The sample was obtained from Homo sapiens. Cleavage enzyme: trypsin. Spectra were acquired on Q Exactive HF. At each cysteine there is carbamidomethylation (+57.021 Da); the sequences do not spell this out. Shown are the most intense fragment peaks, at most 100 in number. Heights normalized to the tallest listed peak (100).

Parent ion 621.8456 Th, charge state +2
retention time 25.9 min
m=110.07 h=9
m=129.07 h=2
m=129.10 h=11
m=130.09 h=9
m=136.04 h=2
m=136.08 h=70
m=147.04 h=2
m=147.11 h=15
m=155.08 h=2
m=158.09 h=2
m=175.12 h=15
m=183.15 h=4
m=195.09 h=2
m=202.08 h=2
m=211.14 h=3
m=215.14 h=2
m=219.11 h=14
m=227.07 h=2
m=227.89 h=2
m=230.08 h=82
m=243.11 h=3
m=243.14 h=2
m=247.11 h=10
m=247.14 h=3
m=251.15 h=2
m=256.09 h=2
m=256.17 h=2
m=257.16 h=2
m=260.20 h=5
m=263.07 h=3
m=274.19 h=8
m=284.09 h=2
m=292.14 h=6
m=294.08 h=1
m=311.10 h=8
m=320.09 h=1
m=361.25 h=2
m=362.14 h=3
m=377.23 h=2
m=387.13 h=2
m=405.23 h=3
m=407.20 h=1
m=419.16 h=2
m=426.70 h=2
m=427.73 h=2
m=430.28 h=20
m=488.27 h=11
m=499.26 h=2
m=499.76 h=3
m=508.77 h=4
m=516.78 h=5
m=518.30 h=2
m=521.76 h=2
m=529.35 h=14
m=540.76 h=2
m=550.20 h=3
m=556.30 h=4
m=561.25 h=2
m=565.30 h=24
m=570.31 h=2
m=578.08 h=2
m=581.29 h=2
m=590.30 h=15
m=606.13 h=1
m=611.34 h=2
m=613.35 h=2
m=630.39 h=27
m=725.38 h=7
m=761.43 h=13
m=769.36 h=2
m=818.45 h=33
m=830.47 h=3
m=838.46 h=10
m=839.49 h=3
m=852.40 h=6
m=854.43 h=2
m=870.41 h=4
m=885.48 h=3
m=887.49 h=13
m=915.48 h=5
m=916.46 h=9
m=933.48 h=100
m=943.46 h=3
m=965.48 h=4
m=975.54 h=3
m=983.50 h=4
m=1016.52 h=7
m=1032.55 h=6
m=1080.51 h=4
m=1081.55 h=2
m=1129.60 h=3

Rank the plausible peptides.
IPGHLNSYTIK
Certainty: 0.99

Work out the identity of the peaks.
110.07 = imm H; 129.10 = y1-H2O; 130.09 = y1-NH3; 136.08 = imm Y; 147.11 = y1; 183.15 = a2; 211.14 = b2; 260.20 = y2; 292.14 = int(PGH); 361.25 = y3; 377.23 = a4; 405.23 = b4; 488.27 = y8++; 516.78 = y9++; 556.30 = y10-H2O++; 565.30 = y10++; 611.34 = y5; 725.38 = y6; 838.46 = y7; 965.48 = b9-H2O; 975.54 = y8; 983.50 = b9; 1032.55 = y9; 1129.60 = y10

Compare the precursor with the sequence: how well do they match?
Theoretical m/z = 621.8457, thus error = -0.1 ppm.